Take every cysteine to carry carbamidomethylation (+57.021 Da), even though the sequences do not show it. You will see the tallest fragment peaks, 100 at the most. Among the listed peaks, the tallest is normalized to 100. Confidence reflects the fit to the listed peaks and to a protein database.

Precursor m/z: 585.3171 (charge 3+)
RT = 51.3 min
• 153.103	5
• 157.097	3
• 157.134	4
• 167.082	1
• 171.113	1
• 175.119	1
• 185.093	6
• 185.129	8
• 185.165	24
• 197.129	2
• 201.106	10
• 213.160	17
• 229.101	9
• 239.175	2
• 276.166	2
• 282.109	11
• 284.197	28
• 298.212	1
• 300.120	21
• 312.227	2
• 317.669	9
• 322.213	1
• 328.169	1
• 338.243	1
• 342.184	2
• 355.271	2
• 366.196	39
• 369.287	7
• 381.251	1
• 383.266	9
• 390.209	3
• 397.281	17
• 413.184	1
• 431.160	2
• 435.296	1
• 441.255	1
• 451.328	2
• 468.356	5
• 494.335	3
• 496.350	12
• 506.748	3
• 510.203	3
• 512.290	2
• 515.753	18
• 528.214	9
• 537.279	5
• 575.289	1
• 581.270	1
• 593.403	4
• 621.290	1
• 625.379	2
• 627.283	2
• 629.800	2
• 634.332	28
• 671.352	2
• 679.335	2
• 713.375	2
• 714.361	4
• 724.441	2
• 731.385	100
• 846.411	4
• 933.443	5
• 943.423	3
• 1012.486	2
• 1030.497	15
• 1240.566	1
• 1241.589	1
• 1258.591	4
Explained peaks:
- y6, 731.385
- y6²⁺, 366.196
- b3, 284.197
- y5, 634.332
- a2, 185.165
- int. PSD, 300.120
- y9²⁺, 515.753
- b4, 397.281
- b2, 213.160
- y9, 1030.497
- b5, 496.350
- int. PSD-H2O, 282.109
- int. PM-CO, 201.106
- int. PMPSD, 528.214
- int. VALV, 383.266
- int. PM, 229.101
- y5²⁺, 317.669
- int. AL, 185.129
- a4, 369.287
- int. PS, 185.093
- a5, 468.356
- y8, 933.443
- y4, 537.279
- y7, 846.411
- y11, 1258.591
- b6, 593.403
- y6-NH3, 714.361
- int. AL-CO, 157.134
- y9-H2O²⁺, 506.748
- int. PS-CO, 157.097
- y3, 390.209
- y9-H2O, 1012.486
- b7, 724.441
- y11²⁺, 629.800
- int. PPF, 342.184
- int. MPSD, 431.160
- y6-H2O, 713.375
- y12²⁺, 679.335
- y2, 276.166
- int. VP, 197.129
- int. ALVP, 381.251
- int. VPM, 328.169
- int. LVPM, 441.255
- y1, 175.119
- int. PS-H2O, 167.082
- y10²⁺, 581.270
- int. PMPS, 413.184
- y11-NH3²⁺, 621.290
- int. VA, 171.113
Sequence: LVALVPMPSDPPFNTR - very strong, 99%
Modifications: none
Molecular formula: C80H128N20O22S
Calculated monoisotopic mass: 1752.9233 Da
Explained intensity: 92%
Cleavages seen: 14 of 15
Protein match: Grainyhead-like protein 2 homolog (GRHL2, Q6ISB3)
Protein positions: 11-26
Taxon: Homo sapiens

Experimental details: Sample origin: Homo sapiens. Digestion protease: trypsin. Tandem mass spectra were obtained by HCD.